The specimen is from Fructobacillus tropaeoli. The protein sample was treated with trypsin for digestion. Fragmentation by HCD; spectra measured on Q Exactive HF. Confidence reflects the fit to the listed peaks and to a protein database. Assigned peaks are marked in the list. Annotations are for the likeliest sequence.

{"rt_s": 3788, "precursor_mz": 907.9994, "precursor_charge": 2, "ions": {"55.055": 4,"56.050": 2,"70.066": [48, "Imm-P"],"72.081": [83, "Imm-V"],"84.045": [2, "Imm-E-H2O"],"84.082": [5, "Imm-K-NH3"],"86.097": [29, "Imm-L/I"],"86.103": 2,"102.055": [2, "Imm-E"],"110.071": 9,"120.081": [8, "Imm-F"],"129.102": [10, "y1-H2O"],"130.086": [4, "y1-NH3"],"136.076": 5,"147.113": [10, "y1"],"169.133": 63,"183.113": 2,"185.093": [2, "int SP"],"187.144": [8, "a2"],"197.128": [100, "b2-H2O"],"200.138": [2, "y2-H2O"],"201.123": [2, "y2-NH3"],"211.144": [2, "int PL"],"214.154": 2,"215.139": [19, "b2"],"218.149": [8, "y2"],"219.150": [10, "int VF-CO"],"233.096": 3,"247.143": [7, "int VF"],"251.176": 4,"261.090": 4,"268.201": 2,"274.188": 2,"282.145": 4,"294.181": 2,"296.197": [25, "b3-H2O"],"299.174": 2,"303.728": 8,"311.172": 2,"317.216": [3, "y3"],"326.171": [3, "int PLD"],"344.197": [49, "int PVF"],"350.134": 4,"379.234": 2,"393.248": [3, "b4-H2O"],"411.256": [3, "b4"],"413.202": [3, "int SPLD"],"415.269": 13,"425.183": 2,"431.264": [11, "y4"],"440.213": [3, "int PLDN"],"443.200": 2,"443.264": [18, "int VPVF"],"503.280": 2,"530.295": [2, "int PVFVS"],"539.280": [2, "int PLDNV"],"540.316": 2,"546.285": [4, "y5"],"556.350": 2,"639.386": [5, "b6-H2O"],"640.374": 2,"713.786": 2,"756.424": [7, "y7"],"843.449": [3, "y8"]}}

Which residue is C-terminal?
K, that is, lysine.

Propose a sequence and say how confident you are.
1. LTVPVFVSESPLDNVAK (0.99)

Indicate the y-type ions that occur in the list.
y1, y2, y3, y4, y5, y7 and y8.

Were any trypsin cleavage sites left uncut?
It has none.